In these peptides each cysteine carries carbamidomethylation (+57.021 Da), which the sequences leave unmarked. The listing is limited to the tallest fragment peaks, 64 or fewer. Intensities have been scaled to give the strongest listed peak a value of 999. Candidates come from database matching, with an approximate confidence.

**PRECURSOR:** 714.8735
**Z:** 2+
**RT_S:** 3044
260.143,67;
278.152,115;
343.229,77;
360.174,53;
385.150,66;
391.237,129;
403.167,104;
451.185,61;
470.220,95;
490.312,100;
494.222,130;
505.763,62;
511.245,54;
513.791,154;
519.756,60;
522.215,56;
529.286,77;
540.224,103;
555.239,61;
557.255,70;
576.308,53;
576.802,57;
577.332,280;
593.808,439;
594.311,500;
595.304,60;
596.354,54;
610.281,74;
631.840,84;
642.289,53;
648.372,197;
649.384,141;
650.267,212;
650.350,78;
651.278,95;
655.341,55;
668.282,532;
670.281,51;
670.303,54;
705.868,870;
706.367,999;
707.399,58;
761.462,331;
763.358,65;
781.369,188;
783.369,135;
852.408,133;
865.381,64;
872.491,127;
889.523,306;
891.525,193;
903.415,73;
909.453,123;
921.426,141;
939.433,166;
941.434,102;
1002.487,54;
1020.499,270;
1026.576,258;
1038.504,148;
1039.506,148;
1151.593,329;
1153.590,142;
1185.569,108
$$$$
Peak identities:
278.152 y2
391.237 y3
490.312 y4
577.332 y5
648.372 y6
761.462 y7
889.523 y8
1026.576 y9
513.791 y9^2+
593.808 y10^2+
650.350 y11^2+
403.167 b3
540.224 b4
668.282 b5
781.369 b6
852.408 b7
939.433 b8
470.220 b8^2+
1038.504 b9
519.756 b9^2+
1151.593 b10
576.308 b10^2+
260.143 y2-H2O
872.491 y8-NH3
385.150 b3-H2O
522.215 b4-H2O
650.267 b5-H2O
763.358 b6-H2O
921.426 b8-H2O
1020.499 b9-H2O
511.245 b9-NH3^2+
705.868 parent-H2O^2+
706.367 parent-NH3^2+
594.311 y10^2+ 13C
1039.506 b9 13C
Match: ELCHQIASVLMK (confident, 99%)
Chemical formula: C61H105N17O18S2; Error: +4.2 ppm; Explained intensity: 76%; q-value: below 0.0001; Measured neutral mass: 1427.732 Da

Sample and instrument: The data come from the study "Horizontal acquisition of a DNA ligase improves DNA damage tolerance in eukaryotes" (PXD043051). The sample under study is from Adineta vaga. Experimental condition: material: whole animal soluble protein extract. Digestion was done with trypsin. Run on timsTOF Pro.